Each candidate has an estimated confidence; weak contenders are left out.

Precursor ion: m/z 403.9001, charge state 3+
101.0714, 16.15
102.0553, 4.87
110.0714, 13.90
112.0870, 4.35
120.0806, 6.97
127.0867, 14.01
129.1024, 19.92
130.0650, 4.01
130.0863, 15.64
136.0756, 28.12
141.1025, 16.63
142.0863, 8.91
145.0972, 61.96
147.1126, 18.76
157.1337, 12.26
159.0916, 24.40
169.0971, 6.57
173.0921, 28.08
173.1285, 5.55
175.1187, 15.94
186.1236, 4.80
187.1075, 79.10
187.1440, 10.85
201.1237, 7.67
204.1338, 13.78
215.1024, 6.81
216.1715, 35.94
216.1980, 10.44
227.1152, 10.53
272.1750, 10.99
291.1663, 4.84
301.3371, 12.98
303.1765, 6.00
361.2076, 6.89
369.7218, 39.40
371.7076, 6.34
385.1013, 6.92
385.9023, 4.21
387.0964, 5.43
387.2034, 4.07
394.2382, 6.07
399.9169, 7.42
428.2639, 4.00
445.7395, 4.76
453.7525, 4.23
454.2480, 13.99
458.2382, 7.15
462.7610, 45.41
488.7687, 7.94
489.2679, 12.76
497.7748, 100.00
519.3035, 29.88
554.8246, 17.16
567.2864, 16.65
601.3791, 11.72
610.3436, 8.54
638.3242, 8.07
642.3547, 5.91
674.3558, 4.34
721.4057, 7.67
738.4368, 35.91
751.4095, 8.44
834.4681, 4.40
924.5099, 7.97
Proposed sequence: TALWHRLQGK (confidence 99%)
PTMs: none
Theoretical neutral mass: 1208.6778 Da
Bond coverage: 7 of 9
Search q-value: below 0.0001
Source protein: Rab-like protein 6 (Rabl6, Q5U3K5)
Taxon: Mus musculus
Stretches of unproven order: R6-Q8
Interpreted peaks: 101.0714 (Imm-Q) | 110.0714 (Imm-H) | 112.0870 (Imm-R-NH3) | 129.1024 (y1-H2O) | 130.0863 (y1-NH3) | 145.0972 (a2) | 147.1126 (y1) | 159.0916 (Imm-W) | 173.0921 (b2) | 186.1236 (y2-H2O) | 187.1075 (y2-NH3) | 204.1338 (y2) | 361.2076 (y6-NH3 2+) | 369.7218 (y6 2+) | 454.2480 (b4-H2O) | 462.7610 (y7 2+) | 519.3035 (y8 2+) | 554.8246 (y9 2+) | 601.3791 (y5) | 721.4057 (y6-NH3) | 738.4368 (y6) | 924.5099 (y7)
Probably co-isolated: DVSRLAYTQR [z=3] - 175.1187 (y1) | 215.1024 (b2) | 303.1765 (y2) | 458.2382 (b4) | 567.2864 (y4) | 638.3242 (y5) | 642.3547 (b6) | 751.4095 (y6)

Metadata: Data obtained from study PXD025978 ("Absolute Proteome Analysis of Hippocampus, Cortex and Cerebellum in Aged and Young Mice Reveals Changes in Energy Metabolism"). Organism(s): Mus musculus. enzyme=trypsin. Mass spectrometer: Q Exactive HF. Fragmentation method: HCD.